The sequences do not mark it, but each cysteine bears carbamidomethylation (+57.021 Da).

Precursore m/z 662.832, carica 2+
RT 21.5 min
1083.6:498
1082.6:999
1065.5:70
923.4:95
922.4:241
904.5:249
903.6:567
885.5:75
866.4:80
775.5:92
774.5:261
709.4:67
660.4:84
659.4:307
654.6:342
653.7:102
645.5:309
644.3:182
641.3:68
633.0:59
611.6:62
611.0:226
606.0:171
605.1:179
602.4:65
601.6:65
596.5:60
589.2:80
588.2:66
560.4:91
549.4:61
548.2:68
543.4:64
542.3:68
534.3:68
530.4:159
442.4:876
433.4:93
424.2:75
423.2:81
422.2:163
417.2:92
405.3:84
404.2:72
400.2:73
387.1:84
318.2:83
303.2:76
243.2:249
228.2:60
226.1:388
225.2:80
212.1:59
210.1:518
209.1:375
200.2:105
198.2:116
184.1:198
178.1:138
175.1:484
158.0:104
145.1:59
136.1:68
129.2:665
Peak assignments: 442.4: y7(2+) or b4; 210.1: b2-H2O; 175.1: y1; 200.2: a2; 158.0: y1-NH3; 653.7: precursor-H2O(2+); 433.4: y7-H2O(2+); 866.4: y7-NH3; 228.2: b2
First choice: QVVDPNEPRDR
Match probability: 0.85
Elemental formula: C54H89N19O20
Monoisotopic mass: 1323.6531 Da
Explained intensity: 21%
Backbone bonds with an ion: 2 of 10
Source protein: Complex 1 LYR protein domain-containing protein (Tb10.61.1790, Q388C0)
Protein positions: 93-103
Species: Trypanosoma brucei
Measured neutral mass: 1323.649 Da
Residues whose order the peaks leave open: Q1-V2, V3-D10

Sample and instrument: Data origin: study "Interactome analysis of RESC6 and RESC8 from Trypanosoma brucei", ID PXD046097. Species: Trypanosoma brucei. Experimental condition: strain: procyclic form 29-13; material: mitochondrial extract; extract: streptavidin pulldown of biotinylated proteins; genotype: RESC8-TurboID, RESC14 RNAi. Proteins were cut into peptides with trypsin. Spectra were recorded on Orbitrap Fusion Lumos using HCD fragmentation. Expect fragment mass errors of up to 0.5 m/z.